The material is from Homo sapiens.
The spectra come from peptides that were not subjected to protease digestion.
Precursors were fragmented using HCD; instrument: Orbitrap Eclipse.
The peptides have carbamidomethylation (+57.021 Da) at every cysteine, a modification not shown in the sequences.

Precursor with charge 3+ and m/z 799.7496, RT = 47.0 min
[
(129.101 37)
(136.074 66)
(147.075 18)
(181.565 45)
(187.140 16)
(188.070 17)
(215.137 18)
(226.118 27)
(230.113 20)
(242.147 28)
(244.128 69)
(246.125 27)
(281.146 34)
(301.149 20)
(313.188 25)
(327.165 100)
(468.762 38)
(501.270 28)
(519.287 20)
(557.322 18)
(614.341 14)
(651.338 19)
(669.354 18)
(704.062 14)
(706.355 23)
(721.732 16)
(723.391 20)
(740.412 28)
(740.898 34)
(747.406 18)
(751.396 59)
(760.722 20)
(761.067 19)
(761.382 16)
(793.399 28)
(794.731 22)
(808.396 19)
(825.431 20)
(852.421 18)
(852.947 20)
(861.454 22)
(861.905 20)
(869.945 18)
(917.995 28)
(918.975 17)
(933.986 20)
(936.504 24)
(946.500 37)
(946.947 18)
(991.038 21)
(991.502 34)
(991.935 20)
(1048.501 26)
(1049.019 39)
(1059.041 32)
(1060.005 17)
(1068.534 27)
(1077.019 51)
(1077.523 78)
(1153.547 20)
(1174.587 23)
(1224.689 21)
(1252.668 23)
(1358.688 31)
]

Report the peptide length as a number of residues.
Number of residues: 20.

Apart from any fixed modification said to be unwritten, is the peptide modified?
The answer is no.

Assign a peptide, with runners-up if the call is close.
CLARLHGKTTYEKYLGPQYV (high, 99%)

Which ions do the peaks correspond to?
imm Y at 136.074, b6 at 751.396, b8²⁺ at 468.762, b16²⁺ at 946.500, y2 at 281.146, b18²⁺ at 1059.041, b4 at 501.270, b15²⁺ at 917.995, a2 at 246.125, b8 at 936.504, b14²⁺ at 861.454, b9²⁺ at 519.287, b14-NH3²⁺ at 852.947, b11²⁺ at 651.338, b14-H2O²⁺ at 852.421, b5 at 614.341

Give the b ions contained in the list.
b4, b5, b6, b8, b9, b11, b14, b15, b16 and b18.

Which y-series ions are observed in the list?
y2.

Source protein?
Lactotransferrin (LTF, P02788), residues 668 to 687.

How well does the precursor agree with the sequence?
The error is -1.7 ppm, given a calculated m/z of 799.7510.